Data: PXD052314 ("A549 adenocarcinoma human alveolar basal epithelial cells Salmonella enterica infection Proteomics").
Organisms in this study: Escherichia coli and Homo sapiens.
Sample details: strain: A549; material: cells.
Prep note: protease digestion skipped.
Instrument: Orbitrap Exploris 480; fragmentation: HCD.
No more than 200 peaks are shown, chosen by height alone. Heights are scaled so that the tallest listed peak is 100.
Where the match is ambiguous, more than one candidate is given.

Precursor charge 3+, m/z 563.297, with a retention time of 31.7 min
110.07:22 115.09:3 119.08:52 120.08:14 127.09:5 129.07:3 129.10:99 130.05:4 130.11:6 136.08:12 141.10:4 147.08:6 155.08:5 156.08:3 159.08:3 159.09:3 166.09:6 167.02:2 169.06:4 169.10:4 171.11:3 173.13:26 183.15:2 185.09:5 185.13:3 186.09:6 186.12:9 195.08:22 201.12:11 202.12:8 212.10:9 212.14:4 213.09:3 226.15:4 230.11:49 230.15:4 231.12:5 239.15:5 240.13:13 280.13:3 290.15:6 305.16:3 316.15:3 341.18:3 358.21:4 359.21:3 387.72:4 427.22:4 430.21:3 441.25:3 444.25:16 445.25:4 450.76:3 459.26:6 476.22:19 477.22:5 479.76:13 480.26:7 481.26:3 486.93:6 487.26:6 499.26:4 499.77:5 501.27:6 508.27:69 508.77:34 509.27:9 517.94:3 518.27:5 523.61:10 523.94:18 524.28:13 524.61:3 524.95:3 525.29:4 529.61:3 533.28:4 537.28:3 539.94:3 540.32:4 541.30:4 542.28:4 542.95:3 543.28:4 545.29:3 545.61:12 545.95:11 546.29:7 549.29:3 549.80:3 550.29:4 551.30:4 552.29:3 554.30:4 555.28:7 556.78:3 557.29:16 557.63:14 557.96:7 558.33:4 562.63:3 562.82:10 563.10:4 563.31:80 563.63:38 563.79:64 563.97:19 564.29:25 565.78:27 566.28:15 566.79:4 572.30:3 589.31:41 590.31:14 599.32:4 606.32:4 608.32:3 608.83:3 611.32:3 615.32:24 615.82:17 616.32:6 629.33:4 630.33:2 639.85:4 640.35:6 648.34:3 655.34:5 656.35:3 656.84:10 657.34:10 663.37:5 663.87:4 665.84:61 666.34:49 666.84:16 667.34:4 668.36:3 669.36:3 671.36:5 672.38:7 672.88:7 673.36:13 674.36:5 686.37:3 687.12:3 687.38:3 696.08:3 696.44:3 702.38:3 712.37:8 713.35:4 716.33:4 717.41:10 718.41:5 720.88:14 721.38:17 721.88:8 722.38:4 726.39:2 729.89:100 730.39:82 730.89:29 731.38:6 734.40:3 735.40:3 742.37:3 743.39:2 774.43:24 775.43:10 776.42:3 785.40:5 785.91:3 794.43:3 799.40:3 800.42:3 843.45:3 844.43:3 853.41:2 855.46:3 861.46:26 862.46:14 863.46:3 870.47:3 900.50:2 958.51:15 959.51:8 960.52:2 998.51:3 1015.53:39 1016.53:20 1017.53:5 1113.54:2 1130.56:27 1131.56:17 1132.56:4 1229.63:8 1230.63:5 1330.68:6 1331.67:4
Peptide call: TQKTVDGPSGKLWRD
Chance of being right: 0.99
Formula: C73H118N22O24
Calculated mass: 1686.8689 Da
Backbone bonds with an ion: 13 of 14
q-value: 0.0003
Source protein: Glyceraldehyde-3-phosphate dehydrogenase (GAPDH, P04406)
Residues the ladder does not order: R14-D15
What each peak is: 729.89 y13^2, 730.39 y13^2 iso1, 508.27 y9^2, 665.84 y12^2, 230.11 b2, 666.34 y12^2 iso1, 589.31 y4, 1015.53 y9, 508.77 y9^2 iso1, 730.89 y13^2 iso2, 1130.56 y10, 565.78 y10^2, 173.13 TV-28 internal, 861.46 y7, 774.43 y6, 615.32 y11^2, 1016.53 y9 iso1, 476.22 y3, 721.38 y13-17^2, 1131.56 y10 iso1, 615.82 y11^2 iso1, 666.84 y12^2 iso2, 557.29 prec-18^3, 444.25 KTVD internal, 566.28 y10^2 iso1, 958.51 y8, 862.46 y7 iso1, 590.31 y4 iso1, 720.88 y13-18^2, 557.63 prec-18^3 iso1, 479.76 y8^2, 673.36 b6, 201.12 TV internal, 657.34 y12-18^2 iso1, 775.43 y6 iso1, 717.41 y5, 656.84 y12-18^2, 509.27 y9^2 iso2, 186.12 GK internal, 212.10 b2-18, 721.88 y13-17^2 iso1, 959.51 y8 iso1, 202.12 a2, 1229.63 y11, 712.37 b7-18, 480.26 y8^2 iso1, 487.26 y13^3 iso1, 486.93 y13^3, 616.32 y11^2 iso2, 459.26 b4, 1330.68 y12, 290.15 y2, 785.40 y14-17^2, 231.12 b2 iso1, 477.22 y3 iso1, 155.08 GP internal, 674.36 b6 iso1, 655.34 b6-18, 127.09 GP-28 internal, 185.09 PS internal, 499.77 y9-18^2 iso1, 1230.63 y11 iso1, 1017.53 y9 iso2, 718.41 y5 iso1, 387.72 y6^2, 606.32 y11-18^2, 230.15 KT internal, 550.29 b11^2, 499.26 y9-18^2, 358.21 b3, 558.33 b5, 445.25 KTVD internal iso1, 713.35 b7-17, 667.34 y12^2 iso3, 1132.56 y10 iso2, 722.38 y13-17^2 iso2, 566.79 y10^2 iso2, 212.14 KT-18 internal, 785.91 y14-17^2 iso1, 341.18 b3-17, 159.09 imm(W), 656.35 b6-18 iso1, 843.45 y7-18, 316.15 TVD internal, 359.21 y5^2, 844.43 y7-17, 998.51 y9-17, 863.46 y7 iso2, 441.25 b4-18, 213.09 b2-17, 529.61 y14^3, 556.78 y10-18^2, 960.52 y8 iso2, 1113.54 y10-17